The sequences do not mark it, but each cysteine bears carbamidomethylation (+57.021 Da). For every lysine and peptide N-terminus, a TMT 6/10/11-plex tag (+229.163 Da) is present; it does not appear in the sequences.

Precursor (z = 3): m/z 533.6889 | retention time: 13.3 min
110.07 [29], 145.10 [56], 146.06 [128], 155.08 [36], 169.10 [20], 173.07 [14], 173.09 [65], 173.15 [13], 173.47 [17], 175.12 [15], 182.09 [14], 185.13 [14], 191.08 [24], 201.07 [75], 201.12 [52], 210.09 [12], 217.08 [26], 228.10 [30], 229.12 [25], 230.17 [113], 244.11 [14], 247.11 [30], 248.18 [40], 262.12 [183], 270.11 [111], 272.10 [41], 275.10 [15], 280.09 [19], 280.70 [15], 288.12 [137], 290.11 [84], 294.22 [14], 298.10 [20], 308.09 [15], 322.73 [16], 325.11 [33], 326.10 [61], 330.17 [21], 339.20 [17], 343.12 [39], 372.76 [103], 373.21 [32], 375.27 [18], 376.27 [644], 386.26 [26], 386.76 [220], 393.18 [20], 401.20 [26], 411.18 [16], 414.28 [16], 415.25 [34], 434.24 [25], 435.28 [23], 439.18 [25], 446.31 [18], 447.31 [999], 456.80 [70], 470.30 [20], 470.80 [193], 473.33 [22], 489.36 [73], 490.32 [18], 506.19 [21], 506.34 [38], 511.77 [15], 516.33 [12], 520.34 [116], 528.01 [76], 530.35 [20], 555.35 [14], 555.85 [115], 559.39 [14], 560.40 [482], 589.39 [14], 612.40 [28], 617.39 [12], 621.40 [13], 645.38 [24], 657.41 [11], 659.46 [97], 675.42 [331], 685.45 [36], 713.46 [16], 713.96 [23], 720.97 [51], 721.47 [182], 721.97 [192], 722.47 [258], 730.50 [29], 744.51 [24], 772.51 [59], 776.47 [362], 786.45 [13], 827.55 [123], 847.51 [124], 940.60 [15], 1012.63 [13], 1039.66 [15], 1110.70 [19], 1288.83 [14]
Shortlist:
#1 KGQPAVAIK 0.99
Calculated mass: 1598.0488 Da; Backbone bonds with an ion: 8 of 8; Source protein: Eukaryotic translation initiation factor 5B (CTHT_0029840, G0S8G9); Position in protein: 1050-1058
Annotated peaks: y1+ = 376.27, y3+ = 560.40, b3++ = 386.76, b5++ = 470.80, y6+ = 827.55, b6++ = 520.34, b7++ = 555.85, tag ion = 230.17, y4+ = 659.46, prec-NH3+++ = 528.01, y2+ = 489.36, b3+ = 772.51, y5+ = 730.50, b8++ = 612.40, a3+ = 744.51, b4++ = 435.28, b7+ = 1110.70, int. PAVA = 339.20, y6++ = 414.28, b2++ = 322.73, b5+ = 940.60, b6+ = 1039.66, y3++ = 280.70, b1++ = 294.22, y8+ = 1012.63

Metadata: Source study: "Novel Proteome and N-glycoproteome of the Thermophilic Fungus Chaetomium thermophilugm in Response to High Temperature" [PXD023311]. The analysed material came from Thermochaetoides thermophila. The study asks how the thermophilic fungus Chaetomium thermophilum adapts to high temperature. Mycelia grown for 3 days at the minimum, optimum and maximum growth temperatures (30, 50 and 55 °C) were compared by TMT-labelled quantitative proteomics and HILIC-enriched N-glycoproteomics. Sample details: strain: CGMCC 3.17990; material: mycelium; medium: CCM medium; time: 3 days growth; temperature: 30, 50 and 55 °C mixed in one TMT set; fraction: 9. The protein sample was treated with trypsin for digestion. The instrument in this experiment was Q Exactive Plus; ions were fragmented by HCD.